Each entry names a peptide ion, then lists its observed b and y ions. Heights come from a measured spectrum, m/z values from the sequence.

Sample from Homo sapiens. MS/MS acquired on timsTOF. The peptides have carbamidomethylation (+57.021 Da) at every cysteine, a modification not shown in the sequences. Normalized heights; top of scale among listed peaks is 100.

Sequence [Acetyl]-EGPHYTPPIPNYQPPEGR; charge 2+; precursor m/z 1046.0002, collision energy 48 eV
361.183 (100) [y3]
1057.506 (100) [y9]
555.289 (72) [y5]
1364.696 (37) [y12]
1267.643 (10) [y11]

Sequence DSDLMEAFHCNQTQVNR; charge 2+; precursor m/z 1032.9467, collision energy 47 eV
318.093 (100) [b3]
516.289 (99) [y4]
1019.469 (94) [y8]
909.366 (53) [b8]
762.297 (49) [b7]
617.337 (29) [y5]
1303.596 (22) [y10]
1156.528 (9) [y9]

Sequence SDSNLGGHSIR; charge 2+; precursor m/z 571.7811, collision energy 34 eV
626.337 (100) [y6]
739.421 (63) [y7]
375.235 (47) [y3]
290.098 (32) [b3]
512.294 (26) [y4]
517.225 (19) [b5]
940.496 (18) [y9]
853.464 (16) [y8]
288.203 (15) [y2]
768.327 (14) [b8]
404.141 (12) [b4]
855.359 (8) [b9]
569.315 (8) [y5]
1055.523 (2) [y10]

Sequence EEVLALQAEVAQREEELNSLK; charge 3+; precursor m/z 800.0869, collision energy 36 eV
964.508 (100) [y17 2+]
623.325 (98) [y10 2+]
872.447 (96) [y15 2+]
655.366 (85) [b6]
708.378 (73) [y12 2+]
928.989 (66) [y16 2+]
1070.584 (62) [y19 2+]
808.418 (61) [y14 2+]
1021.050 (59) [y18 2+]
854.462 (52) [b8]
1026.516 (52) [b18 2+]
471.245 (48) [b4]
542.282 (46) [b5]
358.161 (43) [b3]
961.484 (43) [y8]
347.229 (40) [y3]
983.504 (30) [b9]
772.899 (29) [y13 2+]
1415.749 (28) [y12]
1126.574 (18) [b20 2+]
1281.668 (17) [b12]
259.092 (12) [b2]

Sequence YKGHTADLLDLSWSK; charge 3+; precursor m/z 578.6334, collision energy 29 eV
387.182 (100) [b7 2+]
500.267 (77) [b9 2+]
735.367 (67) [y6]
420.224 (66) [y3]
848.451 (60) [y7]
443.725 (55) [b8 2+]
773.358 (51) [b7]
557.780 (49) [b10 2+]
507.256 (45) [y4]
620.340 (32) [y5]
886.442 (21) [b8]

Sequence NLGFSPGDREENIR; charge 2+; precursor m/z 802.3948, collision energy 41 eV
432.224 (100) [b4]
660.331 (88) [y5]
1202.544 (83) [b11]
402.246 (78) [y3]
531.289 (71) [y4]
228.134 (69) [b2]
788.357 (53) [b8]
816.432 (47) [y6]
1316.587 (44) [b12]
1085.533 (25) [y9]
1073.501 (13) [b10]

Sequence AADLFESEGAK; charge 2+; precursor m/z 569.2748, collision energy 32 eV
767.357 (100) [y7]
620.289 (27) [y6]
995.468 (20) [y9]
518.261 (19) [b5]
491.246 (16) [y5]
404.214 (11) [y4]
258.108 (11) [b3]
275.171 (10) [y3]
920.400 (9) [b9]
1066.505 (7) [y10]
880.441 (5) [y8]

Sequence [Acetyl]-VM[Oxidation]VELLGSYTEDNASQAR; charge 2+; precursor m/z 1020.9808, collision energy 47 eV
890.396 (100) [y8]
761.354 (90) [y7]
532.284 (80) [y5]
374.215 (63) [y3]
646.327 (49) [y6]
388.190 (42) [b3]
1298.561 (24) [y12]
1411.645 (11) [y13]

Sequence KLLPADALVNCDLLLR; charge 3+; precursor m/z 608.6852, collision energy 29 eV
501.774 (100) [y8 2+]
355.216 (89) [b7 2+]
709.424 (59) [b7]
629.398 (59) [y5]
903.472 (50) [y7]
921.577 (50) [b9]
401.287 (43) [y3]
789.429 (42) [y6]
1002.540 (39) [y8]
1035.620 (39) [b10]
822.508 (36) [b8]
712.384 (35) [b13 2+]
514.371 (33) [y4]
638.387 (29) [b6]

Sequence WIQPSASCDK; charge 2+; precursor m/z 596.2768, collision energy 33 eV
764.324 (100) [y7]
892.383 (62) [y8]
612.314 (57) [b5]
422.170 (54) [y3]
667.272 (44) [y6]
428.229 (33) [b3]
509.202 (28) [y4]
580.240 (17) [y5]

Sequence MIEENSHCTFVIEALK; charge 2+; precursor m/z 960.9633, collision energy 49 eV
331.234 (100) [y3]
260.197 (93) [y2]
920.545 (85) [y8]
573.361 (78) [y5]
460.277 (73) [y4]
704.292 (67) [b6]
503.217 (63) [b4]
1102.429 (52) [b9]
1461.650 (51) [b12]
1080.576 (48) [y9]
672.429 (47) [y6]
1348.566 (42) [b11]
1249.498 (40) [b10]
617.260 (30) [b5]
819.497 (24) [y7]

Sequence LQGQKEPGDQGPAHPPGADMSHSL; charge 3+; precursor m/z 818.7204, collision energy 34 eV
819.405 (100) [b16 2+]
569.778 (75) [b11 2+]
751.346 (75) [y15 2+]
689.292 (65) [y6]
555.325 (55) [b5]
722.352 (53) [b14 2+]
684.367 (52) [b6]
885.897 (52) [y18 2+]
1011.456 (52) [y10]
574.265 (45) [y5]
1014.466 (42) [y20 2+]
574.761 (41) [y11 2+]
1107.006 (39) [y22 2+]
953.469 (37) [b9]
427.230 (36) [b4]
940.948 (24) [b19 2+]
914.404 (16) [y9]

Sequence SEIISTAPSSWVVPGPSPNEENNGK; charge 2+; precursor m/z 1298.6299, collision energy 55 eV
330.166 (100) [b3]
702.367 (82) [b7]
443.250 (47) [b4]
886.452 (46) [b9]
799.420 (45) [b8]
1357.700 (34) [b13]
631.330 (31) [b6]
1159.563 (15) [b11]

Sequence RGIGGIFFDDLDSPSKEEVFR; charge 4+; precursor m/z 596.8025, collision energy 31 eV
701.409 (100) [b7]
496.264 (92) [y8 2+]
554.341 (92) [b6]
441.257 (86) [b5]
327.214 (79) [b3]
421.256 (78) [y3]
768.862 (75) [y13 2+]
711.349 (73) [y12 2+]
596.311 (68) [b11 2+]
807.436 (67) [y6]
679.341 (64) [y5]
842.397 (52) [y14 2+]
1078.532 (50) [b10]
597.293 (46) [y10 2+]
384.235 (44) [b4]
1193.580 (41) [y10]
991.521 (28) [y8]
894.468 (25) [y7]
1078.553 (20) [y9]
550.298 (11) [y4]
653.825 (8) [b12 2+]